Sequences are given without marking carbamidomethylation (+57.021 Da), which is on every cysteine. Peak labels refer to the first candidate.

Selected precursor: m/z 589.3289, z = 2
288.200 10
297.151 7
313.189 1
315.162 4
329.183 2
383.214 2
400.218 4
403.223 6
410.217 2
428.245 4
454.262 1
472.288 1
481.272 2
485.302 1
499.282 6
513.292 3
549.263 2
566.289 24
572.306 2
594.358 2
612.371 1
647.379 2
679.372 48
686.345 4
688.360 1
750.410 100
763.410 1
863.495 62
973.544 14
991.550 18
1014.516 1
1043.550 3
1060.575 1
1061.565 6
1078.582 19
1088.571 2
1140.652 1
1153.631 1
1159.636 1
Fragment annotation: 288.200 = y2, 297.151 = b3-18, 315.162 = b3, 400.218 = internal SQLA, 403.223 = y3, 428.245 = b4, 481.272 = b5-18, 499.282 = b5, 549.263 = y4-17, 566.289 = y4, 594.358 = b6-18, 612.371 = b6, 679.372 = y5, 750.410 = y6, 863.495 = y7, 973.544 = y8-18, 991.550 = y8, 1060.575 = y9-18, 1061.565 = y9-17, 1078.582 = y9
Match: VSQLALYDIR
Probability correct: 0.99
Modified residues: none; Formula: C53H88N14O16; Bond coverage: 8 of 9; Protein: Malate dehydrogenase (PDIGIT_LOCUS4248, A0A9W4UA77); Measured neutral mass: 1176.643 Da; Order not shown by the fragments: I9-R10

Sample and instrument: This sample is of Periconia digitata origin. Conditions of this sample: strain: Y3 (CNCM I-4278); material: mycelium. The digestion used trypsin. Data were collected on timsTOF Pro.